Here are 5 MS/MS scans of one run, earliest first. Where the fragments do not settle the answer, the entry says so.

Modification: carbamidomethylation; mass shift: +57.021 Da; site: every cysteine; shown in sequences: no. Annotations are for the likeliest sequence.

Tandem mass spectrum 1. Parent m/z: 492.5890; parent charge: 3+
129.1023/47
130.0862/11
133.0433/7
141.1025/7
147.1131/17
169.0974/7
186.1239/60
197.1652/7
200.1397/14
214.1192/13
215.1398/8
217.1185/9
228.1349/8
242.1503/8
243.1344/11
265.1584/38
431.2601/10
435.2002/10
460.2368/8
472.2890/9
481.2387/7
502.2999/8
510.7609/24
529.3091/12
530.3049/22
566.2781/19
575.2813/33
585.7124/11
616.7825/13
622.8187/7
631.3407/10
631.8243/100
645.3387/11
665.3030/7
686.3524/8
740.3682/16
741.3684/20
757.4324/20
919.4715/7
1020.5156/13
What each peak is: 147.11 -> y1, 431.26 -> y4, 502.30 -> y5, 631.34 -> y6, 919.47 -> y8, 460.24 -> y8^2+, 1020.52 -> y9, 510.76 -> y9^2+, 575.28 -> y10^2+, 631.82 -> y11^2+, 214.12 -> b2, 129.10 -> y1-H2O, 130.09 -> y1-NH3, 566.28 -> y10-H2O^2+, 622.82 -> y11-H2O^2+, 186.12 -> a2, 200.14 -> int(VQ-CO), 215.14 -> int(IE-CO), 228.13 -> int(VQ), 243.13 -> int(IE), 133.04 -> imm(C(cam))
Suggested sequence: NVIETCKEAGVQK (very high)
Bond coverage: 8 of 12

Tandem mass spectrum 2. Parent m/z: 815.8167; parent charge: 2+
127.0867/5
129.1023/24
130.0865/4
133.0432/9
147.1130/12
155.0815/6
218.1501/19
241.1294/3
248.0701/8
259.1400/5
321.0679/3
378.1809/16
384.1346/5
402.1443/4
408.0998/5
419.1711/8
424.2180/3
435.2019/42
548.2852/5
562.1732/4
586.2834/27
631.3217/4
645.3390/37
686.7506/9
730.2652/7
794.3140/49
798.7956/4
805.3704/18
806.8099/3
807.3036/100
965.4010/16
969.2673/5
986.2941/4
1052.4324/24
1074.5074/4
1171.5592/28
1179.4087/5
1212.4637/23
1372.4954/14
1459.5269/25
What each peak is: 147.11 -> y1, 218.15 -> y2, 378.18 -> y3, 435.20 -> y4, 548.29 -> y5, 645.34 -> y6, 805.37 -> y7, 965.40 -> y8, 1052.43 -> y9, 1212.46 -> y10, 1372.50 -> y11, 686.75 -> y11^2+, 1459.53 -> y12, 730.27 -> y12^2+, 259.14 -> b2, 419.17 -> b3, 986.29 -> b7, 129.10 -> y1-H2O, 130.09 -> y1-NH3, 241.13 -> b2-H2O, 402.14 -> b3-NH3, 562.17 -> b4-NH3, 969.27 -> b7-NH3, 1179.41 -> b9-NH3, 806.81 -> precursor-H2O^2+, 807.30 -> precursor-NH3^2+, 248.07 -> int(SC), 321.07 -> int(CC), 408.10 -> int(SCC), 133.04 -> imm(C(cam))
Suggested sequence: (+43.01)-KSCCSCCPLGCAK (very high)
Bond coverage: 12 of 12

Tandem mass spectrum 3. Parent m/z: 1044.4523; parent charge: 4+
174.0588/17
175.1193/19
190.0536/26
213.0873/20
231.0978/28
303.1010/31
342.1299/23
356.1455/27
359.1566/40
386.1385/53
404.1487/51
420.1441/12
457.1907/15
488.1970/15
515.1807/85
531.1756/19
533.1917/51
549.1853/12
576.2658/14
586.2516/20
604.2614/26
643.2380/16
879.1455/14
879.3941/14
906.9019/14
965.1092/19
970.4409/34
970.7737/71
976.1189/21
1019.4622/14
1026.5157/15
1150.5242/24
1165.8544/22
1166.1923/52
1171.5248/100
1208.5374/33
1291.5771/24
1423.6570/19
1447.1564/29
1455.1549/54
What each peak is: 175.12 -> y1, 970.77 -> y25^3+, 1447.16 -> b25^2+, 965.11 -> b25^3+, 1019.46 -> y8-NH3, 1150.52 -> y9-NH3
Suggested sequence: (+43.01)-METEQPEETFPNTETNGEFGKRPAEDMEEEQAFKR (low)

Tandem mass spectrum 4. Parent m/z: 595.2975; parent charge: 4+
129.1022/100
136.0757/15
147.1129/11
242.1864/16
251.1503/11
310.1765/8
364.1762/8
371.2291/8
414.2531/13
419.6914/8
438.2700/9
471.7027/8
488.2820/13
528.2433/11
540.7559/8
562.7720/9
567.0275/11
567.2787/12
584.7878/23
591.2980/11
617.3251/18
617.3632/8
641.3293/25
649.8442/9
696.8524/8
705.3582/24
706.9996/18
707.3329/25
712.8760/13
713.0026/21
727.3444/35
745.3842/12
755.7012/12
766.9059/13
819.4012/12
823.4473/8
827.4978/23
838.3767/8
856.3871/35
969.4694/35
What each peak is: 147.11 -> y1, 310.18 -> y2, 438.27 -> y3, 727.34 -> y5, 364.18 -> y5^2+, 856.39 -> y6, 969.47 -> y7, 712.88 -> y11^2+, 713.00 -> y17^3+, 755.70 -> y18^3+, 567.03 -> y18^4+, 242.19 -> b2, 371.23 -> b3, 528.24 -> b9^2+, 584.79 -> b10^2+, 641.33 -> b11^2+, 705.36 -> b12^2+, 129.10 -> y1-H2O, 838.38 -> y6-H2O, 419.69 -> y6-H2O^2+, 540.76 -> y8-NH3^2+, 136.08 -> imm(Y), 567.28 -> y18^4+ iso1
Suggested sequence: LKEADEMHTLLQLECEKYK (very high)
Bond coverage: 13 of 18

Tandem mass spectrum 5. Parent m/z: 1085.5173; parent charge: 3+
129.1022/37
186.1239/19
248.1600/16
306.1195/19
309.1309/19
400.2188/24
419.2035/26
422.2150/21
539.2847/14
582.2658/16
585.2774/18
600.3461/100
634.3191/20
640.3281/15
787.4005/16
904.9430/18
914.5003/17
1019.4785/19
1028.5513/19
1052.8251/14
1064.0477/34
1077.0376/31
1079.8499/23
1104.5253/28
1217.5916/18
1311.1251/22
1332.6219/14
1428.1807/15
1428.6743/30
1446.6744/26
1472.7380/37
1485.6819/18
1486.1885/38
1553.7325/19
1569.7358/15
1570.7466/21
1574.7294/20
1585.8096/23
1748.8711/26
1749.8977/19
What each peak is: 248.16 -> y2, 539.28 -> y4, 640.33 -> y5, 787.40 -> y6, 1104.53 -> y9, 1217.59 -> y10, 1332.62 -> y11, 1446.67 -> y12, 1574.73 -> y13, 1311.13 -> y22^2+, 1428.18 -> y24^2+, 1485.68 -> y25^2+, 400.22 -> b4, 634.32 -> b6, 904.94 -> b16^2+, 1019.48 -> b18^2+, 1428.67 -> y12-H2O, 1569.74 -> y27-NH3^2+, 129.10 -> a2, 1079.85 -> precursor-NH3^3+, 186.12 -> int(GK), 1486.19 -> y25^2+ iso1
Suggested sequence: VGKDSFGNDYIENLKQNDISTEFTYQTK (high)
Bond coverage: 12 of 27

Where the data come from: Source species: Homo sapiens. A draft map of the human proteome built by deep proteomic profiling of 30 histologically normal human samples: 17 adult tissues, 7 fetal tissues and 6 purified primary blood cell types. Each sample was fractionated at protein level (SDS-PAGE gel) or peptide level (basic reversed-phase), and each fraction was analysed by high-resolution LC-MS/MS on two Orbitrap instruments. Sample details: clinical group: histologically normal; time: fetal; material: liver; extract: basic reversed-phase peptide fractionation; method: basic reversed-phase fractionation, LTQ Orbitrap Elite; fraction: 10. Digestion: trypsin. Dissociation method: HCD.